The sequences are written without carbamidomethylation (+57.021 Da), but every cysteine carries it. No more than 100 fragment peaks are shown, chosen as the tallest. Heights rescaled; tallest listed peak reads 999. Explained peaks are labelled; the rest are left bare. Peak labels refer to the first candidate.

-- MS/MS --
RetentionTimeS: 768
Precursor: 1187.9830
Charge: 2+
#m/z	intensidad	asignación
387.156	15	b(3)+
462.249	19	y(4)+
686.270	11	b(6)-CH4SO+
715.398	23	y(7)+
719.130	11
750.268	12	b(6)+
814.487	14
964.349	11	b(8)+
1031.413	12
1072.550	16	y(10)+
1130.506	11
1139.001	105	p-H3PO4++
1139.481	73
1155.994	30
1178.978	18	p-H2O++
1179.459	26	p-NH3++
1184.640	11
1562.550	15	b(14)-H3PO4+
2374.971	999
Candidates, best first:
#1 RDDTM(+15.99)DVDS(+79.97)GDEEVGPVSIDK [fairly high, 90%]
Theoretical neutral mass: 2373.9519 Da | Share of listed intensity explained: 19% | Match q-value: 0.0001 | Observed mass: 2373.951 Da

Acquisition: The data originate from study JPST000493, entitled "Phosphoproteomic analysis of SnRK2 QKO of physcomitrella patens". Conditions of this sample: organism: Physcomitrella patens. Proteolysis: trypsin. The peptides were measured on TripleTOF 5600.